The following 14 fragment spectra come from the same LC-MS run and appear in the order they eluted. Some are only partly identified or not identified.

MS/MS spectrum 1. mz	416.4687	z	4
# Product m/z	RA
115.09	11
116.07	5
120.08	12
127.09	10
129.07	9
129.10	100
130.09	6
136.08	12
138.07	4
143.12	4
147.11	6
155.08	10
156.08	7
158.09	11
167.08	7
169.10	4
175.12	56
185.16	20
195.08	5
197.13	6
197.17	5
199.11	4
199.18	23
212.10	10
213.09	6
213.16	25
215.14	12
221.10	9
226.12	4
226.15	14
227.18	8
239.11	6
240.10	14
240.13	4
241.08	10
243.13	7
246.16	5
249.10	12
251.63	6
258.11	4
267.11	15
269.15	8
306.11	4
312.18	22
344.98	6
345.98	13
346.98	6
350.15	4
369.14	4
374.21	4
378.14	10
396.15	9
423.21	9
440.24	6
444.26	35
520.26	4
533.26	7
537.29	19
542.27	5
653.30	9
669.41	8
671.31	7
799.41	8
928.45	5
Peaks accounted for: y1 175.12 | y2 312.18 | y4 542.27 | y5 671.31 | y6 799.41 | y7 928.45 | y8^2 533.26 | b2 227.18 | y1-17 158.09 | y3-18 423.21 | y5-18 653.30 | a2 199.18 | internal-EEH-18 378.14 | internal-EEH 396.15
Sequence: ILLEEHEKETQ[Deamidated]HR [0.75]

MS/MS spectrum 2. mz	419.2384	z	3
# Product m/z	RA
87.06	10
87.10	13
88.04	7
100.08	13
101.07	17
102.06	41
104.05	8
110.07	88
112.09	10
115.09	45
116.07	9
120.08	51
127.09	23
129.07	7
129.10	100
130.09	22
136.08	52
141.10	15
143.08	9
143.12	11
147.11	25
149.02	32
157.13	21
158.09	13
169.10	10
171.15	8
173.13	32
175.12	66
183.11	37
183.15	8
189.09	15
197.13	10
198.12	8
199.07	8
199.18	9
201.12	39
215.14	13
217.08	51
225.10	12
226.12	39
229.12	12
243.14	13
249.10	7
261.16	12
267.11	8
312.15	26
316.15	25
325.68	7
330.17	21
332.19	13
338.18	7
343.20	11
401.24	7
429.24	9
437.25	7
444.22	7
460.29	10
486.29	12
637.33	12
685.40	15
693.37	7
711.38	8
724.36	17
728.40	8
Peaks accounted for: none
Sequence: no confident match

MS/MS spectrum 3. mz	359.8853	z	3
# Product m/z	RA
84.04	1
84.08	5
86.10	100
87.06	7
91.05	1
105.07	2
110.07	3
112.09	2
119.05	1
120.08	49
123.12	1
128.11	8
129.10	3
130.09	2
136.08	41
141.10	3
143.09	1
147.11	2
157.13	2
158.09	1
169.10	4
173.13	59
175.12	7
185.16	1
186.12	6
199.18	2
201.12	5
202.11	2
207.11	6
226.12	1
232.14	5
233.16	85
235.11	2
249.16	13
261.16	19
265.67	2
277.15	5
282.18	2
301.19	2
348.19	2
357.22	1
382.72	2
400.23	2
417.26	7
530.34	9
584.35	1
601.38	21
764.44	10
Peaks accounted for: none
Sequence: unidentified

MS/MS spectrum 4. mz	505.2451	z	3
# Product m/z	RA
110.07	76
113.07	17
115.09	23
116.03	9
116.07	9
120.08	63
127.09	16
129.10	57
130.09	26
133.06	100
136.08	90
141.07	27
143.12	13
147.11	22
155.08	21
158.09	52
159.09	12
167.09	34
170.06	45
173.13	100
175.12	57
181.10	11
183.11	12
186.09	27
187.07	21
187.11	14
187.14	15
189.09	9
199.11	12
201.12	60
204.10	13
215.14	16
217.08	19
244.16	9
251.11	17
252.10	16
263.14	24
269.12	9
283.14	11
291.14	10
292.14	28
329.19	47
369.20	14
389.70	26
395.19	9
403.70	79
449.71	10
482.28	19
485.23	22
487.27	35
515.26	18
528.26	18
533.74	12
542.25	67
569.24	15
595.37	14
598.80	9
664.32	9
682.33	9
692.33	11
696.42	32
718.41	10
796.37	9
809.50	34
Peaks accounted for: y1 147.11 | y11^2 664.32 | b2 187.11 | y1-18 129.10 | y1-17 130.09 | immonium F 120.08
Sequence: VSSVDFSPK[Carbamidomethyl]SM[Oxidation]EK [0.15] / VSSVD[Carbamidomethyl]FSPKSM[Oxidation]EK [0.10]

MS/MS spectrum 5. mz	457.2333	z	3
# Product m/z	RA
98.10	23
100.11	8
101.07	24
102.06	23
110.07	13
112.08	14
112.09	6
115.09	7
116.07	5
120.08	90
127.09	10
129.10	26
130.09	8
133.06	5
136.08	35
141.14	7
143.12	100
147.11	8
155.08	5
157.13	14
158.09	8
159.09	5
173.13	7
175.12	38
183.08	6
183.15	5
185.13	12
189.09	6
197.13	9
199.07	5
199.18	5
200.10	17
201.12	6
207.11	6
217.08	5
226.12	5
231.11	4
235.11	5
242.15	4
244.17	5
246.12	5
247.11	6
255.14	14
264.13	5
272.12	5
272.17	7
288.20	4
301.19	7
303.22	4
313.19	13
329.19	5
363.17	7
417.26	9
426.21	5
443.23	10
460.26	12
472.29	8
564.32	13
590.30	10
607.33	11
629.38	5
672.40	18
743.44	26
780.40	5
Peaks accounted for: none
Sequence: no peptide assigned

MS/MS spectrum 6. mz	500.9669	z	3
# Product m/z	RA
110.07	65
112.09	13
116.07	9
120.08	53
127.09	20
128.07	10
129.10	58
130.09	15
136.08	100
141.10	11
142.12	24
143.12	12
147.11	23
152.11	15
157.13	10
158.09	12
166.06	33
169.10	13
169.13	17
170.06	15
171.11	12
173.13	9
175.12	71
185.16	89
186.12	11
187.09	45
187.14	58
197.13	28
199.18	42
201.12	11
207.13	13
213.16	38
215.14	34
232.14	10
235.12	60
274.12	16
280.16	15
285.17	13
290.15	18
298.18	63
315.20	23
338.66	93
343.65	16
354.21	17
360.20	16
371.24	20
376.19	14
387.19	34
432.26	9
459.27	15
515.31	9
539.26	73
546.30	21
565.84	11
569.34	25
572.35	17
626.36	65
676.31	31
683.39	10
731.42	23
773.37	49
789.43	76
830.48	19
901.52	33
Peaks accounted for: y1 147.11 | y3^2 187.14 | y8 830.48 | y9 901.52 | y10^2 515.31 | b2 215.14 | y1-18 129.10 | y1-17 130.09 | b2-18 197.13 | a3 315.20
Sequence: LTQQKAEGALSLLK isolated at M+1 [0.70]

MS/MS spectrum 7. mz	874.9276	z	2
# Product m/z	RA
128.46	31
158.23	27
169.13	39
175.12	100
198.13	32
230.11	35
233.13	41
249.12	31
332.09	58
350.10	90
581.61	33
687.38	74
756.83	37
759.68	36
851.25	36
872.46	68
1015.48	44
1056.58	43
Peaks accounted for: y1 175.12 | y6 687.38 | y8 872.46 | y10 1056.58 | b3 350.10 | b3-18 332.09 | internal-TQ 230.11
Sequence: DSM[Oxidation]ITEALNAPVSTQR [0.90]

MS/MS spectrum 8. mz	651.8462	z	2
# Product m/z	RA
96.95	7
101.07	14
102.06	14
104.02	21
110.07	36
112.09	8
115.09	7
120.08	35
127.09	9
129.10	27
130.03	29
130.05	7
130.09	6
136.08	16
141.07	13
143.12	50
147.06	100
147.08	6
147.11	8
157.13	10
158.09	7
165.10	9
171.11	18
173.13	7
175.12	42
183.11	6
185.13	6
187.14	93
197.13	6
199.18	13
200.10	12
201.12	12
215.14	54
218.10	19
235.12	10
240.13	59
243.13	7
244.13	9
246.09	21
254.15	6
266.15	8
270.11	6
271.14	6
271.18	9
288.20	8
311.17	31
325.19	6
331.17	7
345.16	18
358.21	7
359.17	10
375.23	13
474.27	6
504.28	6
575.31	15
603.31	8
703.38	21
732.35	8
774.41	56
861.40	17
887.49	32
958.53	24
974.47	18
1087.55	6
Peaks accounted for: y4 474.27 | y5 603.31 | y6 732.35 | y7 861.40 | y8 974.47 | y9 1087.55 | b2 215.14 | b2-18 197.13 | a2 187.14 | immonium E 102.06 | immonium R-17 112.09
Sequence: TLILEEERVEA isolated at M+1 [0.80]

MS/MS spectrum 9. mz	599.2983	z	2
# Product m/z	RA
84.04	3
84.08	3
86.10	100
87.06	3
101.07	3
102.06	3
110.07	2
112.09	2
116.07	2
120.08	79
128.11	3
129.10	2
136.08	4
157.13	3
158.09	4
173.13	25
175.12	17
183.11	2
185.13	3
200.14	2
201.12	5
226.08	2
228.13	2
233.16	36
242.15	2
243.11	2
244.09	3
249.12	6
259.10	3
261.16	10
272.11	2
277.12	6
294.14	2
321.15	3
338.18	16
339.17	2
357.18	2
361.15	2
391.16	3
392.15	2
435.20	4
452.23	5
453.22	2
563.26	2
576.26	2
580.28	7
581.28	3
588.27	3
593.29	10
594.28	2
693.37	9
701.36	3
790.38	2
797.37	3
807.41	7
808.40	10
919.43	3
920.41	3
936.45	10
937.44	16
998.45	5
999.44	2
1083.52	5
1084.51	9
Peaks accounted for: y1 175.12 | y2 338.18 | y3 452.23 | y4 580.28 | y5 693.37 | y6 808.40 | y7 937.44 | y8 1084.51 | b2 261.16 | y1-17 158.09 | y2-17 321.15 | y3-17 435.20 | y4-17 563.26 | y7-18 919.43 | y7-17 920.41 | a2 233.16 | internal-LQ 242.15 | internal-QN 243.11 | internal-FE-28 249.12 | internal-FE 277.12 | internal-N[Deamidated]LQ 357.18 | internal-FEN[Deamidated] 392.15 | immonium E-18 84.04 | immonium L/I 86.10 | immonium N 87.06 | immonium Q 101.07 | immonium E 102.06 | immonium R-17 112.09 | immonium F 120.08 | immonium Y 136.08
Sequence: IFEN[Deamidated]LQNYR [0.45] / LFEN[Deamidated]LQNYR [0.45]

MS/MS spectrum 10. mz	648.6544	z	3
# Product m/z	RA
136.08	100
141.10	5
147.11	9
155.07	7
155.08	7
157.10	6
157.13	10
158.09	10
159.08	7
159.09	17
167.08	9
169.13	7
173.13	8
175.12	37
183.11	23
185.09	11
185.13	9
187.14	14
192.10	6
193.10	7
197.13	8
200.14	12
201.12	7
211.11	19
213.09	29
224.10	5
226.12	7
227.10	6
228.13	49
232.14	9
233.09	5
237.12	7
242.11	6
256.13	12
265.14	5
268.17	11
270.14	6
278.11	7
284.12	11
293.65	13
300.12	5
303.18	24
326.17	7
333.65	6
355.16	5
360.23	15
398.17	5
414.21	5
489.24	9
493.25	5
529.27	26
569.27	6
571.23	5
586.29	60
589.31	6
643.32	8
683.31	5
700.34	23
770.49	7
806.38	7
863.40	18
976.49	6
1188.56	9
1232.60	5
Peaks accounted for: y1 175.12 | y2 232.14 | y3 303.18 | y4 489.24 | y5 586.29 | y5^2 293.65 | y6 700.34 | y7 863.40 | y8 976.49 | y10 1188.56 | b2 228.13 | y1-17 158.09 | y5-17 569.27 | y6-17 683.31 | b2-17 211.11 | a2 200.14 | internal-GP 155.08 | internal-PS-28 157.10 | internal-PS-18 167.08 | internal-PS 185.09 | internal-PD 213.09 | internal-GPS-18 224.10 | internal-GPS 242.11 | internal-PE[Carbamidomethyl]-28 256.13 | internal-IGP 268.17 | internal-YN 278.11 | internal-PE[Carbamidomethyl] 284.12 | internal-SPD 300.12 | internal-PDI 326.17 | internal-PE[Carbamidomethyl]A 355.16 | internal-NPE[Carbamidomethyl] 398.17 | immonium Y 136.08
Sequence: LNIGPSSSPDIYNPE[Carbamidomethyl]AGR [0.75]

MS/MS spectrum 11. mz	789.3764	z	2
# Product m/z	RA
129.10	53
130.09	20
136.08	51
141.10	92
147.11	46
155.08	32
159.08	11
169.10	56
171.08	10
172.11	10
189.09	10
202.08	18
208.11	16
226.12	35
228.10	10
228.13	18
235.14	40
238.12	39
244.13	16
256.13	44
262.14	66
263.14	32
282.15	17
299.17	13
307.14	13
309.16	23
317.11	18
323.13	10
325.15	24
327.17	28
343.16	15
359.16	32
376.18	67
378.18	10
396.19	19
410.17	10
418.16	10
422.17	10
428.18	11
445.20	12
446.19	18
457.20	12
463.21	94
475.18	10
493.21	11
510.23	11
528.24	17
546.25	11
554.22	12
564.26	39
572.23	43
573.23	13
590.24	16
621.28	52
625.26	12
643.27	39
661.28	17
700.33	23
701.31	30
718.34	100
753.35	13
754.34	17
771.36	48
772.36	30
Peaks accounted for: y1 147.11 | y2 262.14 | y3 376.18 | y4 463.21 | y5 564.26 | y6 621.28 | y7 718.34 | b2 263.14 | y1-18 129.10 | y1-17 130.09 | y2-18 244.13 | y3-17 359.16 | y4-18 445.20 | y4-17 446.19 | y5-18 546.25 | y7-18 700.33 | y7-17 701.31 | b6-18 771.36 | a2 235.14 | internal-AP-28 141.10 | internal-PG 155.08 | internal-GT 159.08 | internal-AP 169.10 | internal-TS-18 171.08 | internal-TS 189.09 | internal-SN 202.08 | internal-APG 226.12 | internal-PGT-18 238.12 | internal-PGT 256.13 | internal-SND 317.11 | internal-APGT 327.17 | internal-PGTS 343.16 | internal-TSND 418.16 | internal-PGTSN 457.20 | internal-PGTSND 572.23 | immonium Y 136.08
Sequence: YVLLDYAPGTSNDK, carrying a sodium ion in place of a proton (+21.982 Da) at an undetermined site [0.90]

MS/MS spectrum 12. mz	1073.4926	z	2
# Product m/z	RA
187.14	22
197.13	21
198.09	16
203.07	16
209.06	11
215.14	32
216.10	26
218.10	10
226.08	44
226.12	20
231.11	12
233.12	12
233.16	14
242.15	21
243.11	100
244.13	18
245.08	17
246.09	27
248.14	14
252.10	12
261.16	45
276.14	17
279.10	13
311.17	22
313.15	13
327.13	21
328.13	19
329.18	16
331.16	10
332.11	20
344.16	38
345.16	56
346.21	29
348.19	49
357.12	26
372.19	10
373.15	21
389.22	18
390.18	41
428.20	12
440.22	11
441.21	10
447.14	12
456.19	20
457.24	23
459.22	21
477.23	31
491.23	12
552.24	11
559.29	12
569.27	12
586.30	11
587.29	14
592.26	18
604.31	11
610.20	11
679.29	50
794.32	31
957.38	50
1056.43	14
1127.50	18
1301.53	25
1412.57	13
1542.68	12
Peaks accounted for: y2 261.16 | y3 348.19 | y4 477.23 | y5 592.26 | y6 679.29 | y7 794.32 | y8 957.38 | y10 1127.50 | y11 1301.53 | y13 1542.68 | b2 215.14 | b3 329.18 | b4 457.24 | b5 604.31 | y2-17 244.13 | y3-17 331.16 | y4-18 459.22 | y12-17 1412.57 | b2-18 197.13 | b3-18 311.17 | b4-17 440.22 | b5-18 586.30 | b5-17 587.29 | a2 187.14 | internal-TN-18 198.09 | internal-DS 203.07 | internal-TN 216.10 | internal-C[Propionamide]A-28 218.10 | internal-LQ 242.15 | internal-NQ 243.11 | internal-DE 245.08 | internal-C[Propionamide]A 246.09 | internal-QF-28 248.14 | internal-QF 276.14 | internal-YD 279.10 | internal-SDE 332.11 | internal-TNQ 344.16 | internal-C[Propionamide]AV 345.16 | internal-QFL 389.22 | internal-NQF 390.18 | internal-DSDE 447.14 | internal-TNQF 491.23
Sequence: LTNQFLQC[Propionamide]AVYDSDESNK [0.75]

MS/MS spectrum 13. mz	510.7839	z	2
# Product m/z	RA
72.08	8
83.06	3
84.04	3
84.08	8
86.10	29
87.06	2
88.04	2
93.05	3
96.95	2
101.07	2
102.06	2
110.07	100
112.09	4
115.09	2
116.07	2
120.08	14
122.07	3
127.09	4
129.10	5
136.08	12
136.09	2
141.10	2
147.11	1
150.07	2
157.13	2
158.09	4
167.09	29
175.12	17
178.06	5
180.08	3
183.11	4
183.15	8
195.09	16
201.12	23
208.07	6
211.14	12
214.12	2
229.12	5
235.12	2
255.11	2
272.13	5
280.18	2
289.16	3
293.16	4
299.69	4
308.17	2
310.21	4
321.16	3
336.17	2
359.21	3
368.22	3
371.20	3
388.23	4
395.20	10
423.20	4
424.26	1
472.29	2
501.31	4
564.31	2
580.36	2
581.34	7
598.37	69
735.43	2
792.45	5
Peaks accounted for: y1 175.12 | y2 289.16 | y3 388.23 | y4 501.31 | y5 598.37 | y5^2 299.69 | y6 735.43 | y6^2 368.22 | y7 792.45 | b2 229.12 | b4 423.20 | y1-17 158.09 | y2-17 272.13 | y3-17 371.20 | y5-17 581.34 | a1 88.04 | a2 201.12 | a4 395.20 | internal-GH-28 167.09 | internal-PL-28 183.15 | internal-GH 195.09 | internal-PL 211.14 | internal-VN 214.12 | internal-HP 235.12 | internal-LGH 308.17 | internal-PLV 310.21 | internal-PLVN 424.26 | immonium V 72.08 | immonium L/I 86.10 | immonium N 87.06 | immonium H 110.07 | immonium R-17 112.09
Sequence: DLGHPLVNR [0.99]

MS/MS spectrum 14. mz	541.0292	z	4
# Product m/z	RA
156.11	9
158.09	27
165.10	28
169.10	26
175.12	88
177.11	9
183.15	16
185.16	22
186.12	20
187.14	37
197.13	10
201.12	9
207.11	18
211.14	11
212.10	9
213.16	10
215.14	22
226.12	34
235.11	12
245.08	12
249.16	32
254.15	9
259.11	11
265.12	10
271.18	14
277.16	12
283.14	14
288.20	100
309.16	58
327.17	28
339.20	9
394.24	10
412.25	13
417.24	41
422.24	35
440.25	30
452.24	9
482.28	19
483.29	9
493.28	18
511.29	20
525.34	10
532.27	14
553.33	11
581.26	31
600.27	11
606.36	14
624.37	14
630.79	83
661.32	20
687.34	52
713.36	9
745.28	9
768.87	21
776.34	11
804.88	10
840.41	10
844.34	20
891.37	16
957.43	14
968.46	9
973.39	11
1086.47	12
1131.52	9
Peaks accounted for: y1 175.12 | y2 288.20 | y3 417.24 | y4 532.27 | y5 661.32 | y6 776.34 | y7 891.37 | y9^2 581.26 | y10^2 630.79 | y11^2 687.34 | y12^2 768.87 | b2 211.14 | b4 339.20 | b5 440.25 | b6 553.33 | b7 624.37 | y1-17 158.09 | y2-17 271.18 | b5-18 422.24 | b7-18 606.36 | a2 183.15 | a5 412.25 | a6 525.34 | internal-PA 169.10 | internal-LV-28 185.16 | internal-TI-28 187.14 | internal-TI-18 197.13 | internal-AY-28 207.11 | internal-LV 213.16 | internal-TI 215.14 | internal-PAG 226.12 | internal-AY 235.11 | internal-DE 245.08 | internal-YL-28 249.16 | internal-YL 277.16 | internal-PAGT 327.17 | internal-PAGTIA 511.29
Sequence: LPAGTIAYLVNRDDEDELR isolated at M+1 [0.99]

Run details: Proteolysis was carried out with trypsin. These are HCD spectra.